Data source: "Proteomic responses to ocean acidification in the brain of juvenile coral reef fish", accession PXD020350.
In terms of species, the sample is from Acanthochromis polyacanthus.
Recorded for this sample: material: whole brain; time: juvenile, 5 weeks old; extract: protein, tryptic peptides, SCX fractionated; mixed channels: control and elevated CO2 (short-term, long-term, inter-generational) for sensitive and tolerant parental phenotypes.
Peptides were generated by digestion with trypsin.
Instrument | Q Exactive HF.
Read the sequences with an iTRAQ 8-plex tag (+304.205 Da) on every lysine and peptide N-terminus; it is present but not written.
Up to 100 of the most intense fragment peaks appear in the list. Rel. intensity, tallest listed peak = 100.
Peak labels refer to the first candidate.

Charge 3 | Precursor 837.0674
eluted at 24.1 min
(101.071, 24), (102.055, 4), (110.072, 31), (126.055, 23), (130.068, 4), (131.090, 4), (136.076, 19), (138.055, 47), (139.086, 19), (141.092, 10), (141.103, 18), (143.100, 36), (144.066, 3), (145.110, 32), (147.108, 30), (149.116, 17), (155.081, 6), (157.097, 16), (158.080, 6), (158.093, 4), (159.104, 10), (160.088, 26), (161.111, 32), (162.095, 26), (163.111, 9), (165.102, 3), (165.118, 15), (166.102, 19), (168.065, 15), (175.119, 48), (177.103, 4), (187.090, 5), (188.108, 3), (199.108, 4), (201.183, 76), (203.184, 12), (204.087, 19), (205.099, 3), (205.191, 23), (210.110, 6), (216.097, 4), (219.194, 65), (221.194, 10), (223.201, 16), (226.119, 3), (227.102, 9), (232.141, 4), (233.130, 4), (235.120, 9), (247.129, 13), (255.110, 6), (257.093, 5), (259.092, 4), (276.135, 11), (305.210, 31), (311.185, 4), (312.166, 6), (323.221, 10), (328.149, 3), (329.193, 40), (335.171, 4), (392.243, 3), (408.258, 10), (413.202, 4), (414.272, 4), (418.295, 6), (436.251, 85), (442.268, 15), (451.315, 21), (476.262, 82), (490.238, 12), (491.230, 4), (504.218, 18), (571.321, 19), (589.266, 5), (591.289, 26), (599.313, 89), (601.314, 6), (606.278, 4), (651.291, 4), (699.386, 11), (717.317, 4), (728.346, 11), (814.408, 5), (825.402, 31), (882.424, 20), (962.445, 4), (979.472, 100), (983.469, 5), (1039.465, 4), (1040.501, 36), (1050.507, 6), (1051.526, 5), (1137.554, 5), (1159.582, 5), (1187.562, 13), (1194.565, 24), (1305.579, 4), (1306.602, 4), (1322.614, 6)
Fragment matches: 175.12 (y1 +R), 232.14 (y2 +G), 329.19 (y3 +P), 165.10 (y3++), 476.26 (y4 +F), 591.29 (y5 +D), 728.35 (y6 +H), 413.20 (y7++ +P), 882.42 (y8 +G), 979.47 (y9 +P), 490.24 (y9++), 1050.51 (y10 +A), 1137.55 (y11 +S), 1194.57 (y12 +G), 1322.61 (y13 +Q), 436.25 (b1 +M), 599.31 (b2 +Y), 825.40 (b4 +PE), 983.47 (b6 +TG), 1040.50 (b7 +G), 1187.56 (b8 +F), 158.09 (y1-NH3), 311.19 (y3-H2O), 312.17 (y3-NH3), 962.45 (y9-NH3), 589.27 (y12-NH3++), 1305.58 (y13-NH3), 408.26 (a1), 571.32 (a2), 155.08 (internal PG), 199.11 (internal PE-CO), 216.10 (internal TGG), 226.12 (internal APG), 227.10 (internal PE), 235.12 (internal PH), 276.14 (internal FQ), 328.15 (internal PET), 504.22 (internal PGPHD), 651.29 (internal PGPHDF), 101.07 (imm(Q)), 102.06 (imm(E)), 110.07 (imm(H)), 136.08 (imm(Y)), 305.21 (whole tag)
Top hit: MYPETGGFQGSAPGPHDFPGR (confidence 0.99)
Elemental formula: C105[13C]7H161N30[15N]O33S; Monoisotopic mass: 2508.1799 Da; Mass error: +0.2 ppm; Share of listed intensity explained: 52%; Bonds covered: 18 of 20; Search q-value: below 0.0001; Measured neutral mass: 2508.180 Da